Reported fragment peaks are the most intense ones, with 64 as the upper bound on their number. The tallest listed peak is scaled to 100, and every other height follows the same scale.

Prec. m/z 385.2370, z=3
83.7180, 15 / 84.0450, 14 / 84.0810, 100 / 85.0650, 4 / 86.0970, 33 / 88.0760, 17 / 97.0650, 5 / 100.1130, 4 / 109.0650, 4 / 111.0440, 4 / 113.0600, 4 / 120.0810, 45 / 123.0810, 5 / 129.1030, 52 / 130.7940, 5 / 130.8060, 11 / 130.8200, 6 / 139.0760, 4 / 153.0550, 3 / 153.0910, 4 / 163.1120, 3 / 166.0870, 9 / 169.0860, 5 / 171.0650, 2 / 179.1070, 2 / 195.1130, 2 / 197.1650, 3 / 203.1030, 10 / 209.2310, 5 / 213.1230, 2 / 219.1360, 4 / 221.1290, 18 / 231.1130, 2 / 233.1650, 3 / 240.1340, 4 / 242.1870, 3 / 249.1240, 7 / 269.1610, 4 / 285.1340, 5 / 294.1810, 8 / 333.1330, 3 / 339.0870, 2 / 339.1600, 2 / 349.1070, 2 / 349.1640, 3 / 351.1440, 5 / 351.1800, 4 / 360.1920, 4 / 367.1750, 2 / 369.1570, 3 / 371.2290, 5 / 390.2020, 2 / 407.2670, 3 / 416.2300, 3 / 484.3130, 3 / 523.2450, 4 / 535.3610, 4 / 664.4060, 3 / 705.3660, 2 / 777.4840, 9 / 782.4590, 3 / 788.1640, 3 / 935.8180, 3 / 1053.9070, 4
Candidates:
1. KTFLEKLKF (confidence 0.99)
Elemental formula: C57H92N12O13; Precursor error: -1.3 ppm; Share of listed intensity explained: 47%; Cleavages seen: 6 of 8; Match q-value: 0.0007; Precursor neutral mass: 1152.689 Da
Marked peaks: 84.0450 -> imm. E-H2O | 84.0810 -> imm. K-NH3 | 86.0970 -> imm. L/I | 120.0810 -> imm. F | 166.0870 -> y1+ | 213.1230 -> b2-NH3+ | 294.1810 -> y2+ | 360.1920 -> b3-NH3+ | 371.2290 -> LEK internal | 390.2020 -> FLE internal | 407.2670 -> y3+ | 484.3130 -> LEKL internal | 535.3610 -> y4+ | 664.4060 -> y5+ | 777.4840 -> y6+

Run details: The sample was obtained from Homo sapiens. Sample details: material: leukemic blasts; clinical group: acute myeloid leukemia; extract: MHC class I peptides. The workflow contained no protease digestion step. The instrument used was Q Exactive HF.